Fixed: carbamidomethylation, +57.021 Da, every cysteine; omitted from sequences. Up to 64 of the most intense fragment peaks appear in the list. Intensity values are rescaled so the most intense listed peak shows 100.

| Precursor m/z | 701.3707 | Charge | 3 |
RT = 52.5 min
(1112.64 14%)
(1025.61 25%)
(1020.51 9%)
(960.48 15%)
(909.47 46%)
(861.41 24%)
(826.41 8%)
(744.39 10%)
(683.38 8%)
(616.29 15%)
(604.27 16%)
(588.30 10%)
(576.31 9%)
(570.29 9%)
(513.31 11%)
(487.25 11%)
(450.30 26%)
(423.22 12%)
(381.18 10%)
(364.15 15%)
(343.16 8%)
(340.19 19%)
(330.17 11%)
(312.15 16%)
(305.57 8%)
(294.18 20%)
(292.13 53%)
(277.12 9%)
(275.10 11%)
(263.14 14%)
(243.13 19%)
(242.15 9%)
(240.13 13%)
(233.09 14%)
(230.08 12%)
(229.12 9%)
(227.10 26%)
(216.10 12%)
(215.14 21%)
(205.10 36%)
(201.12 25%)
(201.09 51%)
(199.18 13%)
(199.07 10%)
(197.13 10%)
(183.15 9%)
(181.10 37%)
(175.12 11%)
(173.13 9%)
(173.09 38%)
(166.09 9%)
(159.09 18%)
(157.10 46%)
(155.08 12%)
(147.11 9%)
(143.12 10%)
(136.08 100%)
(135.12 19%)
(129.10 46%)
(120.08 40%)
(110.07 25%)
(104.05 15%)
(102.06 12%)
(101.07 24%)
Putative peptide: TMNDLSSQLSPLDLHPSLK(+6) (moderate)
Ions assigned:
(1112.64 14%) "y10"
(1025.61 25%) "y9"
(1020.51 9%) "?"
(960.48 15%) "?"
(909.47 46%) "?"
(861.41 24%) "?"
(826.41 8%) "?"
(744.39 10%) "?"
(683.38 8%) "?"
(616.29 15%) "?"
(604.27 16%) "?"
(588.30 10%) "?"
(576.31 9%) "?"
(570.29 9%) "?"
(513.31 11%) "y9 2+"
(487.25 11%) "?"
(450.30 26%) "y4"
(423.22 12%) "?"
(381.18 10%) "?"
(364.15 15%) "?"
(343.16 8%) "?"
(340.19 19%) "?"
(330.17 11%) "?"
(312.15 16%) "?"
(305.57 8%) "?"
(294.18 20%) "y5 2+"
(292.13 53%) "?"
(277.12 9%) "?"
(275.10 11%) "?"
(263.14 14%) "?"
(243.13 19%) "?"
(242.15 9%) "?"
(240.13 13%) "?"
(233.09 14%) "b2"
(230.08 12%) "?"
(229.12 9%) "?"
(227.10 26%) "?"
(216.10 12%) "?"
(215.14 21%) "?"
(205.10 36%) "a2"
(201.12 25%) "?"
(201.09 51%) "?"
(199.18 13%) "?"
(199.07 10%) "?"
(197.13 10%) "?"
(183.15 9%) "?"
(181.10 37%) "?"
(175.12 11%) "?"
(173.13 9%) "?"
(173.09 38%) "?"
(166.09 9%) "?"
(159.09 18%) "?"
(157.10 46%) "?"
(155.08 12%) "?"
(147.11 9%) "?"
(143.12 10%) "?"
(136.08 100%) "?"
(135.12 19%) "y1-H2O"
(129.10 46%) "?"
(120.08 40%) "?"
(110.07 25%) "H immonium"
(104.05 15%) "M immonium"
(102.06 12%) "?"
(101.07 24%) "Q immonium"

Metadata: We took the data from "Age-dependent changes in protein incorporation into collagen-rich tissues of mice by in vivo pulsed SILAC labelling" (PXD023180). Species of origin: Mus musculus. The sample: treatment: pulsed SILAC heavy lysine diet. Enzyme: trypsin. Fragmentation technique: HCD.